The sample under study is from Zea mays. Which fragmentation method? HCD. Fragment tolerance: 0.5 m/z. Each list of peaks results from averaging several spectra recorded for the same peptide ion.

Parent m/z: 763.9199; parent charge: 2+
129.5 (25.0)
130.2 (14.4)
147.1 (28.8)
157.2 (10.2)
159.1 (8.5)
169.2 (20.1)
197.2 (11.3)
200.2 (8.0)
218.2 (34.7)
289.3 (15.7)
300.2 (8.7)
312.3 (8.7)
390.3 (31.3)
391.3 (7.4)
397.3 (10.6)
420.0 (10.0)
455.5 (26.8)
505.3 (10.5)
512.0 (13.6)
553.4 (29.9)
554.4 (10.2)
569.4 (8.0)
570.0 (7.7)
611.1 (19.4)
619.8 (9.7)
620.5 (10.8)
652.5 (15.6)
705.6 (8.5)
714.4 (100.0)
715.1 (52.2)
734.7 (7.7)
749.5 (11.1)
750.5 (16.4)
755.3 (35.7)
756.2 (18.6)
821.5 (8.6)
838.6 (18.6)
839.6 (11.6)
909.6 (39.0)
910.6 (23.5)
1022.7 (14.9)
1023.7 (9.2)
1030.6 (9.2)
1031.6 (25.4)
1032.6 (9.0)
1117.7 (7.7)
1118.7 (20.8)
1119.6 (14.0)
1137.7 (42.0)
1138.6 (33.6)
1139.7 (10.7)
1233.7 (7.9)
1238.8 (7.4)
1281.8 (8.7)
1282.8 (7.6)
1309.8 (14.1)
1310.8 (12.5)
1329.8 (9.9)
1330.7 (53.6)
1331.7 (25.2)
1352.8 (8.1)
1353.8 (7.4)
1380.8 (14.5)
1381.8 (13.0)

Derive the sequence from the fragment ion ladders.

The precursor appears at m/z 763.9199 with charge 2+; its neutral mass is 1525.825 Da.

The y-ion series, read from the C-terminus, with a start of 19.018 (water plus a proton):
y1 147.1: +128.1 = K/Q
y2 218.2: +71.1 = A
y3 289.3: +71.1 = A
y4 390.3: +101.0 = T
y5 505.3: +115.0 = D
From the last y ion to the whole peptide (MH+): 1021.5 = an unresolved gap

Start at 1.007 (a proton) and follow the b series from the N-terminus:
b? 553.4: +552.4 = an unresolved gap
b? 652.5: +99.1 = V
b? 838.6: +186.1 = W
b? 909.6: +71.0 = A
b? 1022.7: +113.1 = L/I
b? 1137.7: +115.0 = D
b? 1238.8: +101.1 = T
b? 1309.8: +71.0 = A
b? 1380.8: +71.0 = A
From the final b ion to the whole peptide (MH+ minus water): 128.0 = K/Q

Result: <gap 552.4>VWALDTAA(K/Q), incomplete where a mass is shown. Any L could be I.

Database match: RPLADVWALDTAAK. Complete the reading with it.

552.4: RPLAD, 552.302 by calculation
Peptide mass: 1525.825 Da (calculated).

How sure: 99%
Annotated peaks: 147.1 y1; 218.2 y2; 289.3 y3; 390.3 y4; 505.3 y5; 553.4 b5; 652.5 b6; 838.6 b7; 420.0 b7^2; 909.6 b8; 455.5 b8^2; 1022.7 b9; 512.0 b9^2; 1137.7 b10; 569.4 b10^2; 1238.8 b11; 1309.8 b12; 1380.8 b13; 130.2 y1-NH3; 200.2 y2-H2O; 821.5 b7-NH3; 1281.8 a12; 1352.8 y13-H2O or a13; 755.3 p-H2O^2; 159.1 immonium W; 391.3 y4 isotope; 554.4 b5 isotope; 839.6 b7 isotope; 910.6 b8 isotope; 1023.7 b9 isotope; 1138.6 b10 isotope; 1310.8 b12 isotope; 1381.8 b13 isotope